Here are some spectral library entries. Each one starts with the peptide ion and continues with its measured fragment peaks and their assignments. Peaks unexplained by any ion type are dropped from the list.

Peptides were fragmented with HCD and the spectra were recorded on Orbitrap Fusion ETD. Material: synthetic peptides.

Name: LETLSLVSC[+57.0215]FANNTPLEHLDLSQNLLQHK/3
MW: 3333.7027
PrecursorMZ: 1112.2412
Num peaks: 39
215.1391 3 a2
243.1337 7 b2
284.1721 2 y2
326.1725 4 b3-H2O
344.1820 12 b3
429.2684 2 a4
439.2555 7 b4-H2O
457.2636 3 b4
526.2886 9 b5-H2O
544.3007 6 b5
621.3616 8 y5-NH3
639.3760 9 b6-H2O
657.3848 8 b6
723.4032 2 y12++
738.4326 8 b7-H2O
756.4521 9 b7
892.9879 17 y15++
943.5234 8 y16++
997.8465 2 y26+++
998.1932 2 y26+++ M+1
1000.5315 9 y17++
1031.5270 14 y27+++
1057.5480 16 y18++
1080.6143 4 y9
1084.5459 4 y19-NH3++
1093.0677 19 y19++
1106.2341 28 p-H2O+++
1166.6133 20 y20++
1195.6371 2 y10
1246.6267 25 y21++
1281.1315 6 y22-H2O++
1290.1353 100 y22++
1330.6613 5 y23-H2O++
1339.6692 53 y23++
1396.2194 21 y24++
1431.2015 5 y25-NH3++
1439.7290 34 y25++
1496.2698 5 y26++
1546.8207 4 y27++
Estimated confidence: high

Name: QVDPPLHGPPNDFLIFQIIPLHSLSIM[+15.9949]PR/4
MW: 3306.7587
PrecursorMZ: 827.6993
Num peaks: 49
110.0712 17 Imm-H
120.0807 49 Imm-F
200.1390 45 a2
211.1077 14 b2-NH3
211.1443 10 internal PL
228.1342 17 b2
233.1650 12 internal FL-CO
242.1501 11 internal QI
261.1600 11 internal FL
276.1339 33 internal FQ
325.1497 40 b3-H2O
343.1617 12 b3
389.2180 37 internal IFQ
478.7525 22 y8++
502.2987 21 internal LIFQ
551.8246 14 y10-CH4SO++
574.8186 11 y10-H2O++
583.8195 78 y10++
619.3226 11 y5
625.3065 11 b12-H2O++
625.7910 20 b12-NH3++
640.3646 25 y11++
696.9066 13 y12++
698.8403 12 b13-H2O++
699.3366 14 b13-H2O++ M+1
732.4082 11 y6
752.4209 19 y13-NH3++
755.3722 20 b14-H2O++
760.9390 11 y13++
787.4163 17 b7
811.9208 21 b15-H2O++
819.4405 31 y7
823.1949 20 p-H2O++++
823.4494 30 p-NH3++++
823.6976 31 p-NH3++++ M+1
834.4698 42 y14++
891.0126 18 y15++
892.5056 11 y8-CH4SO
949.4919 14 b17-H2O++
956.4984 19 y8
957.5154 13 y8 M+1
989.2097 24 y26+++
989.5421 61 y26+++ M+1
1102.6350 56 y10-CH4SO
1166.6348 100 y10
1250.5880 20 b12-NH3
1279.7168 11 y11
1397.6539 14 b13-NH3
1510.7434 11 b14-NH3
Estimated confidence: high